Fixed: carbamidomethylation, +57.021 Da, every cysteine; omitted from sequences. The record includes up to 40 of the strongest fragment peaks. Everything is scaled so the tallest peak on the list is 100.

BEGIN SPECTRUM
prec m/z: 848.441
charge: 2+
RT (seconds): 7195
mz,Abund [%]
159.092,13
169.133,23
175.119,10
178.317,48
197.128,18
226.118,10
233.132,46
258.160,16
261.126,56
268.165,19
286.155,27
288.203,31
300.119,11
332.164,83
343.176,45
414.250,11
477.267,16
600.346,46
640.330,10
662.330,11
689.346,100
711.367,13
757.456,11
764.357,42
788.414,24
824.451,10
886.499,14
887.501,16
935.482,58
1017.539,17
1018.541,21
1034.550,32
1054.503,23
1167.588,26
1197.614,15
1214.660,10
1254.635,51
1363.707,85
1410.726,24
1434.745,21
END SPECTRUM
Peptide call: VWGVGYVFVPDGTATK
Match probability: 0.99
Mods: none
Matched intensity: 37%
Neutral mass: 1694.867 Da
Cleavage: one end was not made by the enzyme
Order not fixed by the main ion series: V1-W2, P10-D11, G12-K16
Fragment assignments:
* 159.09 = imm(W)
* 258.16 = a2+
* 286.16 = b2+
* 343.18 = b3+
* 477.27 = y5+
* 662.33 = b6+
* 689.35 = y7+
* 788.41 = y8+
* 935.48 = y9+
* 1034.55 = y10+
* 1197.61 = y11+
* 1254.64 = y12+
* 1410.73 = y14+

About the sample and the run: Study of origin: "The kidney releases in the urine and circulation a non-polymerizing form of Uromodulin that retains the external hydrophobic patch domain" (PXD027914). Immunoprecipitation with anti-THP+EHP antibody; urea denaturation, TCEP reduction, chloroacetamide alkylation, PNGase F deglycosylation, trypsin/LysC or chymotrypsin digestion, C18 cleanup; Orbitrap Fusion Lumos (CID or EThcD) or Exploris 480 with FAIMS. Conditions of this sample: organism: Homo sapiens; method: Orbitrap Fusion Lumos, trypsin digest, EThcD. Proteolysis was carried out with trypsin. Fragment ions were generated by HCD.